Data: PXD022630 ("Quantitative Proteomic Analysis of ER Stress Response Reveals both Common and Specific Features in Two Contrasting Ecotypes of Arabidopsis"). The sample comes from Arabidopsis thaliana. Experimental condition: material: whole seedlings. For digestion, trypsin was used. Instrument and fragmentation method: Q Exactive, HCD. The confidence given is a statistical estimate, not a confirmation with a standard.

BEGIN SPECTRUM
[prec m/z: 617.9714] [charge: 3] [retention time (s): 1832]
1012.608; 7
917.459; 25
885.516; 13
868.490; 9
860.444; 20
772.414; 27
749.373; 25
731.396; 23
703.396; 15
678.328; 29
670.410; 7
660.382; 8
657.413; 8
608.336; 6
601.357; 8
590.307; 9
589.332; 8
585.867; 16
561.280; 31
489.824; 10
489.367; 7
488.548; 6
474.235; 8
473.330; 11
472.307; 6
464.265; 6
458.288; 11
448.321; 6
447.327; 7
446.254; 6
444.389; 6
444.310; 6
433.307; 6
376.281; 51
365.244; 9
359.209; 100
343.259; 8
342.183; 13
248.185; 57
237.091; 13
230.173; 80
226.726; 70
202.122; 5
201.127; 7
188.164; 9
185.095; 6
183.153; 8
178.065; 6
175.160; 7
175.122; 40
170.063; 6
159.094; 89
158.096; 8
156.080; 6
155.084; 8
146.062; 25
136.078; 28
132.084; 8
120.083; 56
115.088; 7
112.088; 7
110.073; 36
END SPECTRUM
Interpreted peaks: immonium R-NH3 = 112.088, immonium F = 120.083, y1-NH3 = 158.096, immonium W = 159.094, y1 = 175.122, int PS = 185.095, intact tag = 230.173, y3-NH3 = 342.183, b1 = 359.209, b2 = 446.254, y4 = 474.235, b3 = 561.280, y6 = 678.328, a5 = 703.396, b5 = 731.396, y7 = 749.373, b6 = 860.444, b7 = 917.459
Best match: (tmt)-ESN(deam)GIEGWAGFDPSR
Conf.: firm, 99%
Alternatives: nothing close
Share of listed intensity explained: 50% | Bond coverage: 10 of 14 | Neutral mass: 1850.892 Da